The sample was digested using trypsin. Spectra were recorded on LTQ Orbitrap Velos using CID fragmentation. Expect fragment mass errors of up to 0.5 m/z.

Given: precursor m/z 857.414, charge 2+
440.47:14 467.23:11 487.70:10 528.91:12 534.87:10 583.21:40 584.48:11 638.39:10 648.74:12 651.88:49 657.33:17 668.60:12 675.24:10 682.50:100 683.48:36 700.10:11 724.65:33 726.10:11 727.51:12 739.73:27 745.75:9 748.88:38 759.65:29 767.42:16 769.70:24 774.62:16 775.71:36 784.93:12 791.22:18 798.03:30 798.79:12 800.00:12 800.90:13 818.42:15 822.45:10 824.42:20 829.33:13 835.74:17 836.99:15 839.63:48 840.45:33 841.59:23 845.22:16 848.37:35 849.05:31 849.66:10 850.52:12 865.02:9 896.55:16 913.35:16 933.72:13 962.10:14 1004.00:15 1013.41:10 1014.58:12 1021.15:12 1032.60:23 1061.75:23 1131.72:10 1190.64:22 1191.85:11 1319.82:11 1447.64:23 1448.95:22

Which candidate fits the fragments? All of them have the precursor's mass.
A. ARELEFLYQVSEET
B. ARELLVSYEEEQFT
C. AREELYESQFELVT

Option B, ARELLVSYEEEQFT.

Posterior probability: 0.99
Assignments: y8 at 1032.60; y9 at 1131.72; b5 at 583.21; b6 at 682.50; b7 at 769.70; b9 at 1061.75; b10 at 1190.64; b11 at 1319.82; b12 at 1447.64; b12 2+ at 724.65; b13 2+ at 798.03; precursor-H2O 2+ at 848.37; b6 isotope at 683.48